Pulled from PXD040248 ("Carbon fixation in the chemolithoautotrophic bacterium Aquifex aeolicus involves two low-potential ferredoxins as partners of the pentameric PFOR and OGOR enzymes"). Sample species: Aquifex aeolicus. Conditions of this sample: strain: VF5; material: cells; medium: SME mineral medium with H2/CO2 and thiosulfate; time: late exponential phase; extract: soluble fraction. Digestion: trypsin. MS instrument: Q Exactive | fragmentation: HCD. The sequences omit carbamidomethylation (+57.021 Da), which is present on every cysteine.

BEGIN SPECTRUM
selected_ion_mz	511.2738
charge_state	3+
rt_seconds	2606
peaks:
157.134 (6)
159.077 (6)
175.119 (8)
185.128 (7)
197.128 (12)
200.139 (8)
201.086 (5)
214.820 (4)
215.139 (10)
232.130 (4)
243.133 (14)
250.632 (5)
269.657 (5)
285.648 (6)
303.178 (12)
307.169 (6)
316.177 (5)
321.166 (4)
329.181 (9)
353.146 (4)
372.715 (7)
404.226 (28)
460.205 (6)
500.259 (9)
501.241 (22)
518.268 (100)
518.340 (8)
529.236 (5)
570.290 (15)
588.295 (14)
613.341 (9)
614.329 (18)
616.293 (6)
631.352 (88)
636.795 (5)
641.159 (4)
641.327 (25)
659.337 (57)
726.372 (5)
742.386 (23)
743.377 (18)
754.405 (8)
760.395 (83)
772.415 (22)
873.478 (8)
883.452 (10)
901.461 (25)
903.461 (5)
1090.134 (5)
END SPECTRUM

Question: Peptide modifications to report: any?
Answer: No, there is none to report.

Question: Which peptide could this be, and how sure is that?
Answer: AKETGTALELNTQR, 0.99

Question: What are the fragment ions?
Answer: {"internal AL-CO": 157.13, "internal TG": 159.08, "y1": 175.12, "internal AL": 185.13, "b2": 200.14, "internal LE-CO": 215.14, "internal LE": 243.13, "y4-H2O^2+": 250.63, "b6-H2O^2+": 285.65, "y2": 303.18, "y5-H2O^2+": 307.17, "y5^2+": 316.18, "b7-H2O^2+": 321.17, "b3": 329.18, "y3": 404.23, "y4-H2O": 500.26, "y4-NH3": 501.24, "y4": 518.27, "b6-H2O": 570.29, "b6": 588.30, "y5-H2O": 613.34, "y5-NH3": 614.33, "y5": 631.35, "b7-H2O": 641.33, "b7": 659.34, "y6-H2O": 742.39, "y6-NH3": 743.38, "b8-H2O": 754.41, "y6": 760.40, "b8": 772.42, "y7": 873.48, "b9-H2O": 883.45, "b9": 901.46}

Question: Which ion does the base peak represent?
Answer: Peak at m/z 518.268, assigned y4: the last 4 residues (NTQR), charge 1+.